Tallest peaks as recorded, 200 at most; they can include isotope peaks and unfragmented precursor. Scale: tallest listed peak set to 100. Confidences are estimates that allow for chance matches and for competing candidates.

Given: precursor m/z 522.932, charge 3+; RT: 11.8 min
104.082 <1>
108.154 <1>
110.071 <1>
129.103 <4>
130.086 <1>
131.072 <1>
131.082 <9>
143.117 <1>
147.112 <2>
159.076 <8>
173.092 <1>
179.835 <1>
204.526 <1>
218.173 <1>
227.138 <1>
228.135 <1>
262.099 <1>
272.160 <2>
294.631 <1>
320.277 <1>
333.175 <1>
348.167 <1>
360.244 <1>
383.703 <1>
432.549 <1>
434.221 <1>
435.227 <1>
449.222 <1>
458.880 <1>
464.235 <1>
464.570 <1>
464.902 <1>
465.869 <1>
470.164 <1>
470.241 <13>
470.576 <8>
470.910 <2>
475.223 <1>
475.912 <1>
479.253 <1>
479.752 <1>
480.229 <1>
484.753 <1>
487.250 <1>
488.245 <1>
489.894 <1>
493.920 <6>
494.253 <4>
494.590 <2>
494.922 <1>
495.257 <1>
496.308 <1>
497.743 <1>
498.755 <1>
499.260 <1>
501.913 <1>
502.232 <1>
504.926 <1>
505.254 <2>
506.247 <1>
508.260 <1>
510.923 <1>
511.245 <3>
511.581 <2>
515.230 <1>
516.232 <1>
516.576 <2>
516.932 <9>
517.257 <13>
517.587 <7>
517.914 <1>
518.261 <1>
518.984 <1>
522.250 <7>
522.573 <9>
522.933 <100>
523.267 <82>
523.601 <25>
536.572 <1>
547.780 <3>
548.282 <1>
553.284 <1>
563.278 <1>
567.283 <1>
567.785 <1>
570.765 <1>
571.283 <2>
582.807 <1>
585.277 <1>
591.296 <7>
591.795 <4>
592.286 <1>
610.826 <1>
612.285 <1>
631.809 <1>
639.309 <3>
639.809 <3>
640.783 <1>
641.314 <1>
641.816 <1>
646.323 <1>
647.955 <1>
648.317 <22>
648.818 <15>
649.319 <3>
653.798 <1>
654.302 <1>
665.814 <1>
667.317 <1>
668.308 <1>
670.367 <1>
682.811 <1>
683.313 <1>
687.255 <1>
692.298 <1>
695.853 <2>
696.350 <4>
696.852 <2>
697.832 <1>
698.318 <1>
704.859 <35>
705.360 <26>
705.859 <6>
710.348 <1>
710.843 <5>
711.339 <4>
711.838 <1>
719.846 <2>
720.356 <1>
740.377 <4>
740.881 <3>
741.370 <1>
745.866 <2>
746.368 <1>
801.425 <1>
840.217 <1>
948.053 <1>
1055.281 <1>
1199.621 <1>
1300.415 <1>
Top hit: SALNSHRMVHTGEK (prob. 99%)
Mods: none
Monoisotopic mass: 1565.7733 Da
Backbone bonds with an ion: 13 of 13
Residues whose order the peaks leave open: none
Assignments: 110.071 = imm. H, 129.103 = y1-H2O, 130.086 = y1-NH3, 131.082 = a2, 147.112 = y1, 159.076 = b2, 228.135 = LN internal, 272.160 = b3, 333.175 = y3, 383.703 = b7²⁺, 432.549 = y11³⁺, 434.221 = y4, 449.222 = b8²⁺, 470.241 = y8-H2O²⁺, 479.253 = y8²⁺, 479.752 = y8²⁺ M+1, 493.920 = y13³⁺, 494.253 = y13³⁺ M+1, 494.590 = y13³⁺ M+2, 494.922 = y13³⁺ M+3, 498.755 = b9²⁺, 499.260 = b9²⁺ M+1, 516.932 = precursor-H2O³⁺, 517.257 = precursor-NH3³⁺, 517.587 = precursor-NH3³⁺ M+1, 522.933 = precursor³⁺, 523.267 = precursor³⁺ M+1, 523.601 = precursor³⁺ M+2, 547.780 = y9²⁺, 548.282 = y9²⁺ M+1, 567.283 = b10²⁺, 567.785 = b10²⁺ M+1, 571.283 = y5, 591.296 = y10²⁺, 591.795 = y10²⁺ M+1, 592.286 = b6-H2O, 639.309 = y11-H2O²⁺, 639.809 = y11-NH3²⁺, 646.323 = b12²⁺, 648.317 = y11²⁺, 648.818 = y11²⁺ M+1, 649.319 = y11²⁺ M+2, 695.853 = y12-H2O²⁺, 696.350 = y12-NH3²⁺, 696.852 = y12-NH3²⁺ M+1, 704.859 = y12²⁺, 705.360 = y12²⁺ M+1, 705.859 = y12²⁺ M+2, 710.843 = b13²⁺, 711.339 = b13²⁺ M+1, 711.838 = b13²⁺ M+2, 740.377 = y13²⁺, 740.881 = y13²⁺ M+1

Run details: Experimental condition: run type: standard. The fragmentation method was HCD. The sample consists of synthetic peptides.